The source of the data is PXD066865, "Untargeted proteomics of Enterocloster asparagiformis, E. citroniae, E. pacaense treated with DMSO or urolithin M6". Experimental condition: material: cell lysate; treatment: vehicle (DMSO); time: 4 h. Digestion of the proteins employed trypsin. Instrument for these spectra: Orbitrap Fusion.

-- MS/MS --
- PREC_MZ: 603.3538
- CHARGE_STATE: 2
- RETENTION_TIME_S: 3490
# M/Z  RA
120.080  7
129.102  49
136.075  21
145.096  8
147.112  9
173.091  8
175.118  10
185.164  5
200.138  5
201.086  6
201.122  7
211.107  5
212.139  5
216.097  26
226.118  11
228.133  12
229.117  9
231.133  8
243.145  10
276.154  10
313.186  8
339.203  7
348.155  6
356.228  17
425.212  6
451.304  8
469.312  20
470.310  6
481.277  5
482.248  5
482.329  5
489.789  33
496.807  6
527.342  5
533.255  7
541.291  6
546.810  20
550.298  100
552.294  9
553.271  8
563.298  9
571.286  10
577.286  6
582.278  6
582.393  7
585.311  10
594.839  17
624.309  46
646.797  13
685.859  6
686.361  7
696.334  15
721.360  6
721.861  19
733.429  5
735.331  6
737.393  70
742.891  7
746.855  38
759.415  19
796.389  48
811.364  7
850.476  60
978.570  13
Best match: INKLLAQYRS - 0.99
Chemical formula: C54H92N16O15; Share of listed intensity explained: 40%; Cleavages seen: 7 of 9; Observed mass: 1204.693 Da
Peak identities:
136.08: immonium Y
200.14: a2
211.11: b2-NH3
228.13: b2
313.19: int(LAQ)
339.20: b3-NH3
356.23: b3
425.21: y3
451.30: b4-H2O
469.31: b4
481.28: y8-NH3^2+
489.79: y8^2+
546.81: y9^2+
553.27: y4
582.39: b5
594.84: precursor-NH3^2+
624.31: y5
737.39: y6
850.48: y7
978.57: y8